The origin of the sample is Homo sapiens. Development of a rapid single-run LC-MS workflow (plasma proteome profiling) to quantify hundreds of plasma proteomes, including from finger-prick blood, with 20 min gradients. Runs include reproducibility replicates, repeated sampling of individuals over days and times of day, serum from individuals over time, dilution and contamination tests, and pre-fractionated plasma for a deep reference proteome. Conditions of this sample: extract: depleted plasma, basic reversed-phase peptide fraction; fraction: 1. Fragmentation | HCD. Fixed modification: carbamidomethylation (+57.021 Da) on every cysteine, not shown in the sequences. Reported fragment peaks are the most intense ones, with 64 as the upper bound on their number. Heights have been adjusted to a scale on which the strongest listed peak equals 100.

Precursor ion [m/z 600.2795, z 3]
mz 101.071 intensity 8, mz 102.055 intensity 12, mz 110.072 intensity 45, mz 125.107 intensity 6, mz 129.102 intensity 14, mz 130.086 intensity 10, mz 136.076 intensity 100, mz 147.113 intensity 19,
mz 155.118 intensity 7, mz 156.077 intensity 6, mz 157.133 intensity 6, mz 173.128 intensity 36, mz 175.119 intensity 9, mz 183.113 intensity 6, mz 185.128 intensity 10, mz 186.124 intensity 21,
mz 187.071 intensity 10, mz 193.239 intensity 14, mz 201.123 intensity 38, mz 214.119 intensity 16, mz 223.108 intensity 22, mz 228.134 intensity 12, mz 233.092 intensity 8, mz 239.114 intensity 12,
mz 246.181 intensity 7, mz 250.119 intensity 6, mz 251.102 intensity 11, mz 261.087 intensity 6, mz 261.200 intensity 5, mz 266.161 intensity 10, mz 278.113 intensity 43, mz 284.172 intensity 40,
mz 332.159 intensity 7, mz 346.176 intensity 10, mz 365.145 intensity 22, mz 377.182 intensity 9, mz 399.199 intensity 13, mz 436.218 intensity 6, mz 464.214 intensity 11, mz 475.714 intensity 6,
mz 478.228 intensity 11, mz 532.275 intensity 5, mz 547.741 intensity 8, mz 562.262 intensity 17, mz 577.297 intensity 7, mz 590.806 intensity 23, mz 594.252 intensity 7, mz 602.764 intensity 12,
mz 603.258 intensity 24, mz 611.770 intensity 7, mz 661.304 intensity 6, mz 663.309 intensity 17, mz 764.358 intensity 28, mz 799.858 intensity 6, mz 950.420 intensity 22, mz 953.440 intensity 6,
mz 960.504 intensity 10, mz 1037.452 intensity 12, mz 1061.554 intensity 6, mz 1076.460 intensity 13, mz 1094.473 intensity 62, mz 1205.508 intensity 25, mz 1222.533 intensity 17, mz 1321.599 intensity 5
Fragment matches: 147.113 [y1]; 284.172 [y2]; 399.199 [y3]; 562.262 [y4]; 663.309 [y5]; 332.159 [y5^2]; 764.358 [y6]; 950.420 [y8]; 475.714 [y8^2]; 1037.452 [y9]; 1094.473 [y10]; 547.741 [y10^2]; 1222.533 [y11]; 611.770 [y11^2]; 1321.599 [y12]; 661.304 [y12^2]; 799.858 [y14^2]; 201.123 [b2]; 478.228 [b4]; 577.297 [b5]; 129.102 [y1-H2O]; 130.086 [y1-NH3]; 266.161 [y2-H2O]; 1076.460 [y10-H2O]; 1205.508 [y11-NH3]; 602.764 [y11-H2O^2]; 603.258 [y11-NH3^2]; 183.113 [b2-H2O]; 346.176 [b3-H2O]; 173.128 [a2]; 186.124 [int. NV-CO]; 187.071 [int. GE]; 214.119 [int. NV]; 223.108 [int. SY-CO]; 228.134 [int. VQ]; 233.092 [int. SY-H2O]; 250.119 [int. YN-CO]; 251.102 [int. SY]; 278.113 [int. YN]; 365.145 [int. SYN]; 377.182 [int. YNV]; 464.214 [int. SYNV]; 101.071 [imm(Q)]; 102.055 [imm(E)]; 110.072 [imm(H)]; 136.076 [imm(Y)]
Best hit: LSYNVQGSGETTYDHK (99%)
Mods: none; Chemical formula: C77H115N21O29; Calculated monoisotopic mass: 1797.8170 Da; Share of listed intensity explained: 85%; Backbone bonds with an ion: 12 of 15; Protein's organism: Homo sapiens; Neutral mass: 1797.817 Da; Order not fixed by the main ion series: L1-S2, Y3-N4, G9-E10